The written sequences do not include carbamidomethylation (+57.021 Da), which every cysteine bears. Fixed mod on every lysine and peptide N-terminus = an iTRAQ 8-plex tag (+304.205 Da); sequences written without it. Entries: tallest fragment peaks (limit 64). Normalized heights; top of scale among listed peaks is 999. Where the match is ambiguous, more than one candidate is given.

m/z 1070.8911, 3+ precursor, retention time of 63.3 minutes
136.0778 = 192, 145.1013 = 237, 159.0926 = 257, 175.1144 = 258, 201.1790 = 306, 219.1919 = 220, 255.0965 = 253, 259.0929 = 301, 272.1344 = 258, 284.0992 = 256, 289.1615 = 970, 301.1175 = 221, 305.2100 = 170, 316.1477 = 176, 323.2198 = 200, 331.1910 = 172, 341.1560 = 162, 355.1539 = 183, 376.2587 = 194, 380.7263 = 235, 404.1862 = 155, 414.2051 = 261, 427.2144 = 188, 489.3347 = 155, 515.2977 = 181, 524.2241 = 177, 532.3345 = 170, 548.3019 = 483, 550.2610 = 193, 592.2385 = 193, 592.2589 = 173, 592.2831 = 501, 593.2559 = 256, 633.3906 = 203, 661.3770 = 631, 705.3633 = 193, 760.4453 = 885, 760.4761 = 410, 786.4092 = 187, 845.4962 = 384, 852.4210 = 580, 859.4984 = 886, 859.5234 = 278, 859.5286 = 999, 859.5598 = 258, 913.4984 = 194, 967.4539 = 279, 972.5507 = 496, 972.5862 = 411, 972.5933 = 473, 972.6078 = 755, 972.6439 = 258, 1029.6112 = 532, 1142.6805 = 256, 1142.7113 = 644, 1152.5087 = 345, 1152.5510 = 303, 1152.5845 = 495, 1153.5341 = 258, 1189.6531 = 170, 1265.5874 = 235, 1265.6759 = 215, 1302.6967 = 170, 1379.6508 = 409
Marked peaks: y2 at 289.1615, b4 at 760.4453, b6 at 972.6078, b8 at 1142.7113, b3 at 661.3770, y7 at 852.4210, b2 at 548.3019, y12 at 1379.6508, y10 at 1152.5087, y8 at 967.4539, b5 at 859.5234, y2-NH3 at 272.1344, W immonium at 159.0926, y11 at 1265.5874, a3 at 633.3906, y6 at 705.3633, int. SEV at 316.1477, y5 at 592.2589, whole tag at 305.2100, y3 at 404.1862
ID: ENLVVLVASTSEVWNLGQDFISTDNR
How sure: firm, 99%
Modifications: only the fixed ones
Theoretical neutral mass: 3209.6511 Da
Share of listed intensity explained: 38%
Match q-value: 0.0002
Protein match: Uncharacterized protein (Ahy_A01g004696, A0A445EWU9)
Organism: Arachis hypogaea
Neutral mass: 3209.651 Da
Residues whose order the peaks leave open: E1-N2, V7-A8, S9-W14, G17-Q18, S22-T23, N25-R26

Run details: Organism(s): Arachis hypogaea. Recorded for this sample: run type: fraction series; material: shell; extract: high-pH reversed-phase peptide fraction; itraq channels: mixed treatment conditions. Proteins were cut into peptides with trypsin. Instrument for these spectra: TripleTOF 5600.